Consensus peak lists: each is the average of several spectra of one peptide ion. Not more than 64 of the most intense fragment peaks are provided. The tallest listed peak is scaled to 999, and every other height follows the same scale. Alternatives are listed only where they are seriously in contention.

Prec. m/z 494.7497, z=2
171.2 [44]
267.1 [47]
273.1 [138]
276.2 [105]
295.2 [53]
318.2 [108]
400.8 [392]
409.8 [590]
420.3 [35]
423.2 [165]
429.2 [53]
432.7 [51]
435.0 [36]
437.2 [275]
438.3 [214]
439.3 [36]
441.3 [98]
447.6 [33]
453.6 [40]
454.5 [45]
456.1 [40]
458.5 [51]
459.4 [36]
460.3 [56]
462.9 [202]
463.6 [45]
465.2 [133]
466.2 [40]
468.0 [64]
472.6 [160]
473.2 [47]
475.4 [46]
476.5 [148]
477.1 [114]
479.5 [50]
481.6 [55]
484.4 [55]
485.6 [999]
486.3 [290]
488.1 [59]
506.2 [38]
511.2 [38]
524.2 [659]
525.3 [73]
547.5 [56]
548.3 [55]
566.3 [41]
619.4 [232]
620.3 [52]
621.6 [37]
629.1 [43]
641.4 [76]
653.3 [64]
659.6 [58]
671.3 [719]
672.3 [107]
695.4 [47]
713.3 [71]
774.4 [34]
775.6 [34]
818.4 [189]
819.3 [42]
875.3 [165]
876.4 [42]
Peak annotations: 276.2 -> y(2), 423.2 -> y(3), 524.2 -> y(4), 671.3 -> y(5), 818.4 -> y(6), 409.8 -> y(6)++, 875.3 -> y(7), 171.2 -> b(2), 318.2 -> b(3), 465.2 -> b(4), 566.3 -> b(5), 713.3 -> b(6), 506.2 -> y(4)-H2O, 653.3 -> y(5)-H2O, 400.8 -> y(6)-H2O++, 695.4 -> b(6)-H2O, 437.2 -> a(4), 485.6 -> prec-H2O++, 466.2 -> b(4) isotope, 525.3 -> y(4) isotope, 672.3 -> y(5) isotope, 819.3 -> y(6) isotope, 876.4 -> y(7) isotope
Potential peptides:
1. LGFFTM(+15.99)TR (0.99)
Chemical formula: C45H69N11O12S | Share of listed intensity explained: 62% | Bond coverage: 6 of 7 | Protein: Subtilase-type proteinase psp3 (psp3, Q9UTS0) | Protein positions: 181-188 | Residues whose order the peaks leave open: T7-R8

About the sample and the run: Source species: Schizosaccharomyces pombe. Ions fragmented via CID. Fragment masses are of low resolution, good to about 0.5 m/z.